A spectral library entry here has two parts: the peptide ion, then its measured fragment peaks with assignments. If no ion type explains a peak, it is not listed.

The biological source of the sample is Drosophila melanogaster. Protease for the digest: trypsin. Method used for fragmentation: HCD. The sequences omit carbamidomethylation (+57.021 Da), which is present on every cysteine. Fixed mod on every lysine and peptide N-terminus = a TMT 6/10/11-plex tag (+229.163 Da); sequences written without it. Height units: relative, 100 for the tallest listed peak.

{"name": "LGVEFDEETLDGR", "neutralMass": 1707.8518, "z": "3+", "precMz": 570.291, "ions": [[102.0554,26,"imm. E"],[112.0872,6,"imm. R-NH3"],[120.0810,100,"imm. F"],[158.0924,22,"y1-NH3+"],[175.1190,16,"y1+"],[187.1442,17,"int(TL-CO)"],[213.0870,8,"int(ET-H2O)"],[215.1141,12,"y2-NH3+"],[215.1392,4,"int(TL)"],[217.0818,8,"int(DE-CO)"],[229.1180,4,"int(VE)"],[230.1703,47,"whole tag"],[231.0975,4,"int(ET)"],[232.1404,95,"y2+"],[245.0768,9,"int(DE)"],[263.1024,10,"int(FD)"],[315.2591,18,"a1+"],[330.1407,9,"y3-NH3+"],[343.2538,23,"b1+"],[347.1671,17,"y3+"],[372.2799,4,"a2+"],[400.2753,70,"b2+"],[460.2509,11,"y4+"],[471.3489,34,"a3+"],[499.3438,50,"b3+"],[561.2991,20,"y5+"],[600.3915,17,"a4+"],[628.3866,45,"b4+"],[672.3317,4,"y6-H2O+"],[690.3421,7,"y6+"],[775.4543,3,"b5+"],[801.3734,4,"y7-H2O+"],[819.3842,5,"y7+"],[890.4815,13,"b6+"]]}
Probability correct: 0.99

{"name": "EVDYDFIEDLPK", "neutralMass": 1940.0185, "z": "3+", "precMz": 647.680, "ions": [[120.0810,74,"imm. F"],[136.0758,15,"imm. Y"],[230.1702,63,"whole tag"],[359.2126,29,"b1+"],[376.2755,34,"y1+"],[458.2813,14,"b2+"],[473.3283,80,"y2+"],[573.3084,50,"b3+"],[851.3981,100,"b5+"],[998.4686,21,"b6+"]]}
Probability correct: 0.99

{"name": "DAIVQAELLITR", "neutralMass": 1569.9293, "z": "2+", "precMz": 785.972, "ions": [[158.0926,23,"y1-NH3+"],[175.1191,94,"y1+"],[201.0871,26,"int(AE)"],[227.1759,13,"int(LL)"],[228.1343,27,"int(VQ)"],[230.1701,63,"whole tag"],[259.1400,27,"y2-NH3+"],[276.1664,13,"y2+"],[329.1451,18,"int(QAE)"],[345.1969,100,"b1+"],[388.2393,47,"a2+"],[389.2506,17,"y3+"],[416.2343,59,"b2+"],[442.2304,18,"int(QAEL)"],[501.3244,23,"a3+"],[502.3345,14,"y4+"],[529.3185,80,"b3+"],[615.4191,29,"y5+"],[628.3866,57,"b4+"],[756.4471,42,"b5+"],[827.4836,18,"b6+"],[956.5253,37,"b7+"],[1042.6239,22,"y9+"],[1226.7469,26,"y11+"]]}
Probability correct: 0.99

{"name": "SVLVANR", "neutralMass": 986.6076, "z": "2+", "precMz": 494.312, "ions": [[112.0873,16,"imm. R-NH3"],[143.1180,10,"int(VA-CO)"],[157.1086,5,"y1-H2O+"],[158.0925,28,"y1-NH3+"],[171.1131,8,"int(VA)"],[175.1191,83,"y1+"],[185.1650,16,"int(VL-CO)"],[186.0875,12,"int(AN)"],[213.1599,30,"int(VL)"],[230.1704,33,"whole tag"],[272.1353,27,"y2-NH3+"],[289.1617,8,"y2+"],[289.2059,8,"a1+"],[317.2023,20,"b1+"],[343.1726,13,"y3-NH3+"],[360.1990,11,"y3+"],[388.2768,9,"a2+"],[416.2728,51,"b2+"],[442.2411,6,"y4-NH3+"],[459.2674,11,"y4+"],[501.3620,11,"a3+"],[529.3572,100,"b3+"],[572.3514,12,"y5+"],[628.4255,34,"b4+"],[671.4202,8,"y6+"],[699.4632,9,"b5+"]]}
Probability correct: 0.99

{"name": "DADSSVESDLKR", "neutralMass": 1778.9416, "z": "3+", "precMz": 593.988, "ions": [[112.0871,10,"imm. R-NH3"],[158.0925,11,"y1-NH3+"],[175.1192,72,"y1+"],[187.0716,9,"int(AD)"],[230.1703,100,"whole tag"],[323.2345,47,"y3++"],[345.1976,18,"b1+"],[416.2349,8,"b2+"],[424.2643,23,"y5++"],[515.3514,10,"y2-NH3+"],[531.2621,44,"b3+"],[587.9858,11,"parent-H2O+++"],[618.2939,17,"b4+"],[625.3522,32,"y9++"],[645.4620,9,"y3+"],[677.3315,14,"a5+"],[687.3135,16,"b5-H2O+"],[705.3262,44,"b5+"],[718.3846,22,"y11++"],[776.3989,10,"a6+"],[804.4022,26,"b6+"],[830.4966,10,"y5-NH3+"],[847.5207,8,"y5+"],[933.4376,11,"b7+"],[959.5364,8,"y6-NH3+"],[976.5654,8,"y6+"],[1135.4960,23,"b9+"]]}
Probability correct: 0.99

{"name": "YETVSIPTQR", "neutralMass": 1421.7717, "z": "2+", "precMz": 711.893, "ions": [[112.0873,7,"imm. R-NH3"],[136.0759,16,"imm. Y"],[158.0925,11,"y1-NH3+"],[171.1129,8,"int(PT-CO)"],[173.1285,9,"int(TV-CO)"],[175.1191,46,"y1+"],[181.0973,7,"int(PT-H2O)"],[199.1078,10,"int(PT)"],[201.1236,6,"int(TV)"],[230.1137,11,"int(TQ)"],[230.1705,100,"whole tag"],[286.1509,23,"y2-NH3+"],[303.1776,8,"y2+"],[309.1557,8,"int(PTQ-H2O)"],[327.1662,7,"int(PTQ)"],[365.2385,21,"a1+"],[387.1988,7,"y3-NH3+"],[393.2334,14,"b1+"],[483.2673,5,"y4-H2O+"],[484.2518,24,"y4-NH3+"],[494.2812,11,"a2+"],[501.2782,29,"y4+"],[522.2762,40,"b2+"],[595.3270,8,"a3+"],[605.3149,11,"b3-H2O+"],[623.3242,42,"b3+"],[701.3937,12,"y6+"],[704.3832,7,"b4-H2O+"],[722.3927,25,"b4+"],[781.4297,9,"a5+"],[791.4144,22,"b5-H2O+"],[800.4651,5,"y7+"],[809.4248,33,"b5+"],[901.5104,11,"y8+"]]}
Probability correct: 0.99